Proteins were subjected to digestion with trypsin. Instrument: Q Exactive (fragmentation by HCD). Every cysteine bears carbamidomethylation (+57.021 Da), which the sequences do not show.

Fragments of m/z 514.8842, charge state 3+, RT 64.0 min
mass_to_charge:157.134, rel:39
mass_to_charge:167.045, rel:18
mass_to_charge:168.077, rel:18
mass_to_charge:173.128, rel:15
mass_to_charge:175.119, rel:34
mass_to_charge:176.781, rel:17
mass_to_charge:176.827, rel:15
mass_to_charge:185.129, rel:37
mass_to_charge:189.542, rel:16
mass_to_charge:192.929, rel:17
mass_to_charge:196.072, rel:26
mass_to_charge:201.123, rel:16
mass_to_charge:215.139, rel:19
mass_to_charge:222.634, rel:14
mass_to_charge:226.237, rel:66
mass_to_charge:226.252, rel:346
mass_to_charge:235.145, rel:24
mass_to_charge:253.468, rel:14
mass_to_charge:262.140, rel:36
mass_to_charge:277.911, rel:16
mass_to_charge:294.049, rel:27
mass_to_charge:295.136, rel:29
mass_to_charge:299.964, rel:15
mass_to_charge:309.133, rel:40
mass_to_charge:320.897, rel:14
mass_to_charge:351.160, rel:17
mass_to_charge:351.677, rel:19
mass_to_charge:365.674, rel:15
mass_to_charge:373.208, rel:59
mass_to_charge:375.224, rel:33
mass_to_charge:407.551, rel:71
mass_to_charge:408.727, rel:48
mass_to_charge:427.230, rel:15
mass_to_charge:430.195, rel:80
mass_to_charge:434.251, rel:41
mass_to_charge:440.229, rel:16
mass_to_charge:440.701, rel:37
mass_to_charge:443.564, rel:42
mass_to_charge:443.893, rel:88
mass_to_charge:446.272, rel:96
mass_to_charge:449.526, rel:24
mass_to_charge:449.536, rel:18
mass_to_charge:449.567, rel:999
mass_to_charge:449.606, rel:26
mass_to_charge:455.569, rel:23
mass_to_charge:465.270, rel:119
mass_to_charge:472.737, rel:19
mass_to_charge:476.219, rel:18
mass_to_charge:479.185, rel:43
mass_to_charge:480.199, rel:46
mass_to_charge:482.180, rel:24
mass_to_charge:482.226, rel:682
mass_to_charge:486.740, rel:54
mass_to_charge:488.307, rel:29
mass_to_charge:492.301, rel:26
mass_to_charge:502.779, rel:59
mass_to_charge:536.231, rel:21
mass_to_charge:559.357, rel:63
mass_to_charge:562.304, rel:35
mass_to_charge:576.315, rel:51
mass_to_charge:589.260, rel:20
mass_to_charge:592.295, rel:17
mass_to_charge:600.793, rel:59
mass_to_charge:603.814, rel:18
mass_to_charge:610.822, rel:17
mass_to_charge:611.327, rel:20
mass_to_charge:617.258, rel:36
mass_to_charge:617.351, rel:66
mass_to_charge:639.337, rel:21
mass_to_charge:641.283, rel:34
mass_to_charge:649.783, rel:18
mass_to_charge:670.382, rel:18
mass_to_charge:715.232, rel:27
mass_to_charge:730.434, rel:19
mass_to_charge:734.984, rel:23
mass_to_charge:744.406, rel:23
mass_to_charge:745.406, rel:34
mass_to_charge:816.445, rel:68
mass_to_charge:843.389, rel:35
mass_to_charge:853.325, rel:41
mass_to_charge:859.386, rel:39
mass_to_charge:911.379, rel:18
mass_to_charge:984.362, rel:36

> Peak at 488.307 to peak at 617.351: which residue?
Difference 129.044, in line with glutamate (E) (residue mass 129.043).

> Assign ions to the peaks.
ion	m/z
y2	262.14
b3-H3PO4	294.05
y3	375.22
y7++	434.25
b8-H3PO4++	479.19
p-H3PO4+++	482.23
y4	488.31
y8++	502.78
y9++	576.32
y10-H3PO4++	610.82
y10-H3PO4++ isotope	611.33
y5	617.35
y11-H3PO4++	639.34
b11-H3PO4++	649.78
b6-H3PO4	715.23
y6	730.43

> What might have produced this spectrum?
1. S[Phospho]GS[Phospho]FHHLEIIDK (99%)

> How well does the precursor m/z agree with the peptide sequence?
Expected m/z 514.8845; deviation -0.6 ppm.

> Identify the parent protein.
non-specific serine/threonine protein kinase (F25P12.84, Q9FXC2), residues 119 to 130; it is shared, with other genes numbering 4.

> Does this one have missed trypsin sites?
The peptide contains none.